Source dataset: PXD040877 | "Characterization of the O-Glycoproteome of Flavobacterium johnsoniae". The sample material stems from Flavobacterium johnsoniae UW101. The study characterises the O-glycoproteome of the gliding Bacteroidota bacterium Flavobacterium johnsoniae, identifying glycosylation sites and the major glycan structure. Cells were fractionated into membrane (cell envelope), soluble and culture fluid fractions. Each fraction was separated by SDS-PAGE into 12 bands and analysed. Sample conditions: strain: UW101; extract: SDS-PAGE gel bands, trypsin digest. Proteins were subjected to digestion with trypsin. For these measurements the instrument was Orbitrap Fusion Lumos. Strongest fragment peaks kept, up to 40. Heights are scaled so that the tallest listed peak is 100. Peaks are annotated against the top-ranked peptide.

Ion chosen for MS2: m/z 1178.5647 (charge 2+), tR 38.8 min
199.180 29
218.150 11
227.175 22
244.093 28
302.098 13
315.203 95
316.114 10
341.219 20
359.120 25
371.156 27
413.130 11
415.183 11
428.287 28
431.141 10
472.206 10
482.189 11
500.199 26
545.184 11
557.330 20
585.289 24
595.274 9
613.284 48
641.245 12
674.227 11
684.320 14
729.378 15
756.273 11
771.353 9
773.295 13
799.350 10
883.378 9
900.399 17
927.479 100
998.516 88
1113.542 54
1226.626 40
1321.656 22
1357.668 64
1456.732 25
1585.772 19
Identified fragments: a2 199.180; y2 218.150; b2 227.175; int. NE 244.093; int. EDG 302.098; y3 315.203; int. GEE 316.114; b3 341.219; int. NED 359.120; int. PTGD 371.156; int. GEEV 415.183; y4 428.287; int. EDGE 431.141; int. INED 472.206; int. PTGDE 500.199; y5 557.330; b5 585.289; int. PTGDEL 613.284; y7 729.378; b7 771.353; b8 900.399; y9 927.479; y10 998.516; y11 1113.542; y12 1226.626; y13 1357.668; y14 1456.732; y15 1585.772
Proposed sequence: LINEDGEEVMLDAPTGDELPAK
Certainty: confident, 99%
Chemical formula: C100H162N24O39S; Explained intensity: 86%; Bond coverage: 15 of 21; Protein: Aconitate hydratase A (Fjoh_1952, A5FII8); Location: 499-520; Taxon: Flavobacterium johnsoniae; Measured neutral mass: 2355.115 Da; Order not fixed by the main ion series: E4-D5, G6-E7, P14-T15, G16-D17, A21-K22